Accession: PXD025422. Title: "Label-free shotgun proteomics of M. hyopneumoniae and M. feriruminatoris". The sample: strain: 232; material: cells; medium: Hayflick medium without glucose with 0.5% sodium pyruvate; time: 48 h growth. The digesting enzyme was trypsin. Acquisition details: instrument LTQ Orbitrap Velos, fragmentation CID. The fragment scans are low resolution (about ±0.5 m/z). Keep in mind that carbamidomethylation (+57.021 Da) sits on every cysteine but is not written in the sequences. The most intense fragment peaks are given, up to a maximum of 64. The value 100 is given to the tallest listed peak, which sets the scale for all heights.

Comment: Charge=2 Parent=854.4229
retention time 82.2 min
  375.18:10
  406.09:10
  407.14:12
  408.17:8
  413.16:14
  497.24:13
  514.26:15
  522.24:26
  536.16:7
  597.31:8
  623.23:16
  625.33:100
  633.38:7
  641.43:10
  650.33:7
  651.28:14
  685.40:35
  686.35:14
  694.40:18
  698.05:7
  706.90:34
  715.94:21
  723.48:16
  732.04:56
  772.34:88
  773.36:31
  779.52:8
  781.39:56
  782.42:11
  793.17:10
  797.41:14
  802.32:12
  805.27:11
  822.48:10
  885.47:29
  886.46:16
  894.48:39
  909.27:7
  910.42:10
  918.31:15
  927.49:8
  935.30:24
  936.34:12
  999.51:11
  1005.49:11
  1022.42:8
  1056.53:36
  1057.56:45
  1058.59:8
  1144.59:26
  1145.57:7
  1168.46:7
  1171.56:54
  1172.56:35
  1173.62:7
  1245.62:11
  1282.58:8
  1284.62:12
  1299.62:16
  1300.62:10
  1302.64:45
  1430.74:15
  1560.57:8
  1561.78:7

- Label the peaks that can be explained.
  y3	407.14
y6	694.40
y7	781.39
y8	894.48
y9	1057.56
y10	1144.59
y11	1245.62
y12	1302.64
y13	1430.74
y13++	715.94
b3	406.09
b6	651.28
b8	927.49
y13-H2O++	706.90
b6-H2O	633.38
b8-H2O	909.27
b8-NH3	910.42
a6 or y5	623.23
y14++ or b7-NH3	797.41
y12-H2O or b12-NH3	1284.62
y7 M+1	782.42
y9 M+1	1058.59
y10 M+1	1145.57

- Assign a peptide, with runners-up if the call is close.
  NYQGTSYLSASEFLK
Confidence in the match: good
Close rivals: -

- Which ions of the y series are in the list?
  y3, y6, y7, y8, y9, y10, y11, y12 and y13.

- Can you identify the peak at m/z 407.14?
  Ion y3 is the peak at m/z 407.14: the last 3 residues (FLK), charge 1+.